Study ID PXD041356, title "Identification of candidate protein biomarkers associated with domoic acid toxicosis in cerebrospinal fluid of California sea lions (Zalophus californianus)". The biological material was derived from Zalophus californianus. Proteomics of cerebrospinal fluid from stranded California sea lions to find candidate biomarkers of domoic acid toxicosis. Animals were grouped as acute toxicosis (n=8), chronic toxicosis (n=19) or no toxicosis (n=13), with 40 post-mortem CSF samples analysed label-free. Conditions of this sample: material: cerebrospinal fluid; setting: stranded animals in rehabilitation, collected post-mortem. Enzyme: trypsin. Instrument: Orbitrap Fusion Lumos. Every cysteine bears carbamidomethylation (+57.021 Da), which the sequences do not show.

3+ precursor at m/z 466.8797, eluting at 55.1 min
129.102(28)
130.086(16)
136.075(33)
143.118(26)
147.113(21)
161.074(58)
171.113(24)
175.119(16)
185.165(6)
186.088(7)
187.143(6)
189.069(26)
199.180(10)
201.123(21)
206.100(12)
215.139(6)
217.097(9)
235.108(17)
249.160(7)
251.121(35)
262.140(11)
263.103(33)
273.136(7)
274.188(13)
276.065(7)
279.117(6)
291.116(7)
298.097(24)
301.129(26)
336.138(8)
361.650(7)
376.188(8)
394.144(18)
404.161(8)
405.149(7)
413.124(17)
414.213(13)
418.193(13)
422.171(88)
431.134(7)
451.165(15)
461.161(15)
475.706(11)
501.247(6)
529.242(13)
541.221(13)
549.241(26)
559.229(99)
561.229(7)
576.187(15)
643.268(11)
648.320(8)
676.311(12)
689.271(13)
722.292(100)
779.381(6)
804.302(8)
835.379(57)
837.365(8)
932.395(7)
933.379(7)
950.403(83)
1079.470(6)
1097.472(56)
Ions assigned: y1 at 147.113; y2 at 262.140; y3 at 422.171; y4 at 559.229; y5 at 722.292; y5^2+ at 361.650; y6 at 835.379; y6^2+ at 418.193; y7 at 950.403; y7^2+ at 475.706; y8 at 1097.472; y8^2+ at 549.241; y10^2+ at 643.268; b2 at 171.113; y1-H2O at 129.102; y1-NH3 at 130.086; y3-H2O at 404.161; y4-H2O at 541.221; y7-H2O at 932.395; y7-NH3 at 933.379; y8-H2O at 1079.470; a2 at 143.118; GM-CO internal at 161.074; GM internal at 189.069; FD-CO internal at 235.108; MF-CO internal at 251.121; FD internal at 263.103; YH-CO internal at 273.136; CD internal at 276.065; MF internal at 279.117; HC internal at 298.097; YH internal at 301.129; GMF internal at 336.138; FDI internal at 376.188; MFD internal at 394.144; HCD internal at 413.124; IYH internal at 414.213; GMFD internal at 451.165; YHC internal at 461.161; DIYH internal at 529.242; YHCD internal at 576.187; immonium Y at 136.075
Best candidate: LGMFDIYHCDK
Estimated confidence: 0.99
Other contenders: none
Modified residues: only the fixed ones | Formula: C62H91N15O18S2 | Theoretical neutral mass: 1397.6108 Da | Error: +4.6 ppm | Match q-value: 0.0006 | Protein match: Alpha-1-antitrypsin (LOC113909083, A0A6P9FKJ0) | Taxon: Zalophus californianus | Precursor neutral mass: 1397.617 Da